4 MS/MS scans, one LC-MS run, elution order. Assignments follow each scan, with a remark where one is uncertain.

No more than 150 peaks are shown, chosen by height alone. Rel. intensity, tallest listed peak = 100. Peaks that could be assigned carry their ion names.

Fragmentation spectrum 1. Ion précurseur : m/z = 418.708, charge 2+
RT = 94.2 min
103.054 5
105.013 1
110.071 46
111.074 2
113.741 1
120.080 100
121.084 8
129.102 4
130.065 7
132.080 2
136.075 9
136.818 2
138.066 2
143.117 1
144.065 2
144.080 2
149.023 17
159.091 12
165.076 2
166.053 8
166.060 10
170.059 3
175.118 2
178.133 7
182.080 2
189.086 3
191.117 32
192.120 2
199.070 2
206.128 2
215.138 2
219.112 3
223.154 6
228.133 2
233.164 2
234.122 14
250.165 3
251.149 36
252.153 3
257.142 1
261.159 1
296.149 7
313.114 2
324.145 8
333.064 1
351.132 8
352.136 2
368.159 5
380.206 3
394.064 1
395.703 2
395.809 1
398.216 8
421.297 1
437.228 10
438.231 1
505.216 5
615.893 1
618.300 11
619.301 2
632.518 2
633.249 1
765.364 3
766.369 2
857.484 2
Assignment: unknown

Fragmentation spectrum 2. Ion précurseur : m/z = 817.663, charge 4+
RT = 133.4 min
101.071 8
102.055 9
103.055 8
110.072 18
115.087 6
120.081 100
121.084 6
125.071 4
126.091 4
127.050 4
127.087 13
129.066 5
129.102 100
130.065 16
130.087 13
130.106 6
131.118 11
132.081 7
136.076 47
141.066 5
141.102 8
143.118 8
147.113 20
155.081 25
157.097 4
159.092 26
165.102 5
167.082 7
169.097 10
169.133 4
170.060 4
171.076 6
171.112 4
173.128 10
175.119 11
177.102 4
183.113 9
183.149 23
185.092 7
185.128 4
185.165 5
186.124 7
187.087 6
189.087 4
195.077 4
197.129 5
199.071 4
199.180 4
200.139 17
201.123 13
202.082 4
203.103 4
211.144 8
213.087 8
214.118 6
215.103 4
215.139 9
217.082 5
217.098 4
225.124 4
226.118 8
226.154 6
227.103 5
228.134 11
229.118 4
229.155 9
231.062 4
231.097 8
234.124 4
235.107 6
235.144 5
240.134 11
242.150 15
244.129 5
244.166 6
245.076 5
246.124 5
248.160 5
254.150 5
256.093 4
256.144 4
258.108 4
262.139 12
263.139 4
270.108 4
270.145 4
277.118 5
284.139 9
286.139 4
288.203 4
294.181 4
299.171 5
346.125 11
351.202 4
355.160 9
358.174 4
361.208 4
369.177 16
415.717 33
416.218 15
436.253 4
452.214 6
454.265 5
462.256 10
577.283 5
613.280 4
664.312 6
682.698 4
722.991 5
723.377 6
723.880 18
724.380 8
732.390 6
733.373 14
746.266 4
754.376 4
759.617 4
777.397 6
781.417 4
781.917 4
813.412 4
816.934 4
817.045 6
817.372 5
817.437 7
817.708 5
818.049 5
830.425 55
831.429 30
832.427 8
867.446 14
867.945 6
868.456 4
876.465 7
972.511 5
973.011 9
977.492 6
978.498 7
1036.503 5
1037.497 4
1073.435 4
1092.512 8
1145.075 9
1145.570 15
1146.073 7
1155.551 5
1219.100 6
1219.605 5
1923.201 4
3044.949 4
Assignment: unassigned

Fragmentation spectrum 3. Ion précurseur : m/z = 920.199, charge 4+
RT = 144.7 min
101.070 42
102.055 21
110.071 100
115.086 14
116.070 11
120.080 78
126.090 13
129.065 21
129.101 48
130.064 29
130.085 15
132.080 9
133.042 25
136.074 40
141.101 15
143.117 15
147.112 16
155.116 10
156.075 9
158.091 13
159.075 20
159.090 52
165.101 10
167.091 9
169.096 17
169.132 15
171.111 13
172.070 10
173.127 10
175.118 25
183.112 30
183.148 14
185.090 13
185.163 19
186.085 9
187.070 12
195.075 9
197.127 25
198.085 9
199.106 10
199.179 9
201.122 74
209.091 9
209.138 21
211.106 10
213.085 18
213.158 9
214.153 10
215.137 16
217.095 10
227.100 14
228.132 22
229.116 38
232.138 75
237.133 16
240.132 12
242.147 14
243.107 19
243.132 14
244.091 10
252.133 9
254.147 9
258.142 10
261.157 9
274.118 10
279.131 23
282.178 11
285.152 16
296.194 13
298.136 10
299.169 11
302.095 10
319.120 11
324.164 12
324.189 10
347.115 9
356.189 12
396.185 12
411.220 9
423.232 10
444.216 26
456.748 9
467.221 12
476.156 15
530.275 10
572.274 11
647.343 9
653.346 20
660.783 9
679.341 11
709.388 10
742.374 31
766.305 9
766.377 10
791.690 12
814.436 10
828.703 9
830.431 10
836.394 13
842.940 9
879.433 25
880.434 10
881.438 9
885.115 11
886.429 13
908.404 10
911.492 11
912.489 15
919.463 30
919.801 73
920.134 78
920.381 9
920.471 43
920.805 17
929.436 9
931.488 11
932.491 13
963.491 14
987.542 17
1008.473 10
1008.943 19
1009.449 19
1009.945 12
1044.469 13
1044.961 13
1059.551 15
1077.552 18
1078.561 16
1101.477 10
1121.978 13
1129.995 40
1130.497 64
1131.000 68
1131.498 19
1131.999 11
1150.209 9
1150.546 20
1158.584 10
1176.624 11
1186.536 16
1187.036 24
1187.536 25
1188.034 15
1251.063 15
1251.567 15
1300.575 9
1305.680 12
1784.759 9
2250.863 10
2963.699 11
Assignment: none found

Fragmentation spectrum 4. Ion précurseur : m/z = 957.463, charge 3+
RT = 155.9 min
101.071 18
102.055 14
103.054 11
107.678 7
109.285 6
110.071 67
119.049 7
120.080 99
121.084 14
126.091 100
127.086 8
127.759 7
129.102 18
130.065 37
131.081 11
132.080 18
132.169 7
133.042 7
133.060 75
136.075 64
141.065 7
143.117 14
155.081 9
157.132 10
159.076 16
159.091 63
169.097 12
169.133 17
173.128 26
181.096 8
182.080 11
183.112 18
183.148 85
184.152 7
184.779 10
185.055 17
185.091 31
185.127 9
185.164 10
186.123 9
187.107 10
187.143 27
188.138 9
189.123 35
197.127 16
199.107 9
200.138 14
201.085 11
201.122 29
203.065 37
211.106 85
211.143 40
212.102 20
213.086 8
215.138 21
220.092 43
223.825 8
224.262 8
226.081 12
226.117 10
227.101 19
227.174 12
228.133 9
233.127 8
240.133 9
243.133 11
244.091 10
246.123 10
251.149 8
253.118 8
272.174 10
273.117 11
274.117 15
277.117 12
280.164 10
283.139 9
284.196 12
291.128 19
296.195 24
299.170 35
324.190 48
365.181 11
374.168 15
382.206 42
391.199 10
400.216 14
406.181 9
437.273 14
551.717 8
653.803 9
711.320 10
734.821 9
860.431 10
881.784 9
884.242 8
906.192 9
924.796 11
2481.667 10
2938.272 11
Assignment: not identified

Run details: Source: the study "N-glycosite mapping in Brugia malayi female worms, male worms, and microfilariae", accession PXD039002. Taxonomy: Brugia malayi. Sample conditions: material: microfilariae; time: microfilariae; treatment: PNGase F deglycosylation in 18O water; extract: total tryptic peptides (no enrichment). Digestion was done with trypsin. Instrument: Q Exactive; fragmentation: HCD.